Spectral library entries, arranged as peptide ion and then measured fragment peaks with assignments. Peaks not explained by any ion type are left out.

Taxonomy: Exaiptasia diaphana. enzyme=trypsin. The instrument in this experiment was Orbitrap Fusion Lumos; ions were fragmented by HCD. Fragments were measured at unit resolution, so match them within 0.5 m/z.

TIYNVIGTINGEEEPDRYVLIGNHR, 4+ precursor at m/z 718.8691
136.13 = 28 "imm Y"
175.07 = 11 "y1"
187.15 = 74 "a2"
215.12 = 28 "b2"
242.11 = 11 "y4++"
483.20 = 20 "y4"
591.35 = 14 "b5"
596.32 = 14 "y5"
734.78 = 10 "y12++"
799.73 = 32 "y13++"
862.43 = 10 "b8"
892.81 = 76 "y15++"
924.63 = 12 "y24+++"
949.77 = 100 "y16++"
1006.34 = 15 "y17++"
1085.28 = 79 "y19++"
1141.45 = 15 "y20++"
1191.04 = 11 "y21++"
Probability: 0.99

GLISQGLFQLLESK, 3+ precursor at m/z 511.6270
120.09 = 100 "imm F"
129.17 = 29 "y1-H2O"
143.09 = 54 "a2"
147.13 = 29 "y1"
171.16 = 25 "b2"
216.13 = 21 "y2-H2O"
234.17 = 46 "y2"
284.15 = 28 "b3"
363.29 = 23 "y3"
371.29 = 18 "b4"
476.26 = 53 "y4"
477.31 = 21 "y4 iso1"
481.30 = 18 "b5-H2O"
589.39 = 39 "y5"
700.45 = 22 "y6-NH3"
717.49 = 27 "y6"
864.50 = 32 "y7"
1034.63 = 23 "y9"
Probability: 0.99